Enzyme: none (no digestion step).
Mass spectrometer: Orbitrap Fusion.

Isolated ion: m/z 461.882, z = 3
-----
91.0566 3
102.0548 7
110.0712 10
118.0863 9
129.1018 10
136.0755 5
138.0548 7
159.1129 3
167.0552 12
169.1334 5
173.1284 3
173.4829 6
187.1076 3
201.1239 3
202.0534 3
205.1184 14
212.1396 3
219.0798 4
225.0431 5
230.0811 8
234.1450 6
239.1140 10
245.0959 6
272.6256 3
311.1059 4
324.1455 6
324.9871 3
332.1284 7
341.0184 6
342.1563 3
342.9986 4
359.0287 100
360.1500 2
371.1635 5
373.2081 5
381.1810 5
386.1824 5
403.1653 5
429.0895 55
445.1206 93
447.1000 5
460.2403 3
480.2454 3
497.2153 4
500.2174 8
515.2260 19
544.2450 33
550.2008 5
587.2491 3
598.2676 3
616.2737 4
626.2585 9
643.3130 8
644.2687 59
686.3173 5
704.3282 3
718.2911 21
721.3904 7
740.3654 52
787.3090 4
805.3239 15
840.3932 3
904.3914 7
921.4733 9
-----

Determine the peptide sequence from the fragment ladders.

The precursor has m/z 461.882 and charge 3+, which gives a neutral mass of 1382.624 Da.

The y series is read from the C-terminus and starts from water plus a proton (19.018):
y2 234.1450: +215.1272 = perhaps K + S (order unknown)
y3 381.1810: +147.0360 = M(+15.99)
y4 544.2450: +163.0640 = Y
y5 643.3130: +99.0680 = V
y6 740.3654: +97.0524 = P
Gap between the last y ion and the whole peptide (MH+): 643.27 = a gap (residues unknown)

The b series is read from the N-terminus and starts from a proton (1.007):
b2 239.1140: +238.1067 = perhaps H + T (order unknown)
b3 386.1824: +147.0684 = F
b4 515.2260: +129.0436 = E
b5 644.2687: +129.0427 = E
b7 840.3932: +196.1245 = perhaps P + V (order unknown)

Sequence with mass gaps: {238.1067}FEEPVYM(ox){215.1272}.

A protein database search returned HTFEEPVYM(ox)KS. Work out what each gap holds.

HT accounts for the 238.1067 gap (calc. 238.107).
KS accounts for the 215.1272 gap (calc. 215.127).
Total: 1382.618 Da calculated, 1382.624 Da from the precursor.

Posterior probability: 99%
Assignments: b5 at 644.2687; y6 at 740.3654; y4 at 544.2450; b4 at 515.2260; immonium H at 110.0712; b2 at 239.1140; b5-H2O at 626.2585; y5 at 643.3130; immonium E at 102.0548; y2 at 234.1450; immonium Y at 136.0755; b3 at 386.1824; b6++ at 371.1635; y3 at 381.1810; a5 at 616.2737; b4-H2O at 497.2153; y4-CH4SO at 480.2454; y4++ at 272.6256; b7 at 840.3932